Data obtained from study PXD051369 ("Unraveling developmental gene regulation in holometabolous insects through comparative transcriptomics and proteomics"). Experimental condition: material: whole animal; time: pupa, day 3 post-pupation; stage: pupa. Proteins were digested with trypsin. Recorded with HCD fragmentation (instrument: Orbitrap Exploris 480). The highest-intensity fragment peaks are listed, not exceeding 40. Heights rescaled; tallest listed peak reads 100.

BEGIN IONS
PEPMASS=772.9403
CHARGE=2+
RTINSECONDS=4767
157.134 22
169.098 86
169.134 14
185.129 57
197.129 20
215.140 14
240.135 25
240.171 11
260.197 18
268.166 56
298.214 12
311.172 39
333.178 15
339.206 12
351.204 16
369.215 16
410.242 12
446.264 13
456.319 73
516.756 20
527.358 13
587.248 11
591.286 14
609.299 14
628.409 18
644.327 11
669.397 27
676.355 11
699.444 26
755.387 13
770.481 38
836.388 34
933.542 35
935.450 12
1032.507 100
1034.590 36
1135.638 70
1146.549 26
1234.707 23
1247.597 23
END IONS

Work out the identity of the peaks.
260.197 is y2 +LK, 456.319 is y4 +PV, 527.358 is y5 +A, 628.409 is y6 +T, 699.444 is y7 +A, 770.481 is y8 +A, 933.542 is y9 +Y, 1034.590 is y10 +T, 1135.638 is y11 +T, 1234.707 is y12 +V, 240.135 is b3 +AAP, 311.172 is b4 +A, 410.242 is b5 +V, 268.166 is int(PAV), 339.206 is int(APAV), 369.215 is int(PAVT)

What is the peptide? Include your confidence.
#1 AAPAVTTYAATAPVLK (confidence 0.99)

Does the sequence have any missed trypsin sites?
The peptide contains none.

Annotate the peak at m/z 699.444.
m/z 699.444 is assigned as y7, that is, the last 7 residues (ATAPVLK), charge 1+.

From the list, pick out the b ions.
b3, b4 and b5.